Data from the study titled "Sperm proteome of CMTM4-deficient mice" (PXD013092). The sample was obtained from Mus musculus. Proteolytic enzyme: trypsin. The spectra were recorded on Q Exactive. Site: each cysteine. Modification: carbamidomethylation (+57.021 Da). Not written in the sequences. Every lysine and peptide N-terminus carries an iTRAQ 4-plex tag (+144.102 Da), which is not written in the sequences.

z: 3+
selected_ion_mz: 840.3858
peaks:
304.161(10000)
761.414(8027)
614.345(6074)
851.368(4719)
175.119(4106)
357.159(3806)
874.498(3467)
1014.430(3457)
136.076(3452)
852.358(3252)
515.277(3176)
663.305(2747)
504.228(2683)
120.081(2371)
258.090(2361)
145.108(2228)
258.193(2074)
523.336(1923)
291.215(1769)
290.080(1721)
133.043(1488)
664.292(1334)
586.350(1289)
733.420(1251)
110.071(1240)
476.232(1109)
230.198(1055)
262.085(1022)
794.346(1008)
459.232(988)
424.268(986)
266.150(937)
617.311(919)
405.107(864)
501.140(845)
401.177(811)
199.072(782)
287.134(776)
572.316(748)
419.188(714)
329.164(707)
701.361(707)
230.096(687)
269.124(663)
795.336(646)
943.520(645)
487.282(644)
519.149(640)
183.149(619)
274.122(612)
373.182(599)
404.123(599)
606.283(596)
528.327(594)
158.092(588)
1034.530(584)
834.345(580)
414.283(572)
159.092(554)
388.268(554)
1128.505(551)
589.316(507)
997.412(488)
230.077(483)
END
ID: LPCVFICEN[+0.9840]NLYGMGTSNER - 0.55 or LPCVFICENN[+0.9840]LYGMGTSNER - 0.35
The fragments leave the site open.
From protein: Pyruvate dehydrogenase E1 component subunit alpha, testis-specific form, mitochondrial (Pdha2, P35487)
Location: 217-236
Fragment annotation, assuming the first: 120.081 (imm(F)); 133.043 (imm(C(cam))); 136.076 (imm(Y)); 145.108 (intact tag); 158.092 (y1-NH3); 175.119 (y1); 230.077 (internal N[+0.9840]N); 230.096 (internal PC-CO); 230.198 (a1); 258.090 (internal PC); 258.193 (b1); 262.085 (internal CE-CO); 274.122 (internal IC); 287.134 (y2-NH3); 290.080 (internal CE); 304.161 (y2); 357.159 (internal PCV); 401.177 (y3-NH3); 405.107 (internal CEN[+0.9840]); 487.282 (a3); 504.228 (internal PCVF); 515.277 (b3); 519.149 (internal CEN[+0.9840]N); 586.350 (a4); 606.283 (y5); 614.345 (b4); 617.311 (internal PCVFI); 663.305 (y6); 733.420 (a5); 761.414 (b5); 794.346 (y7); 834.345 (y8-NH3); 851.368 (y8); 874.498 (b6); 997.412 (y9-NH3); 1014.430 (y9); 1034.530 (b7)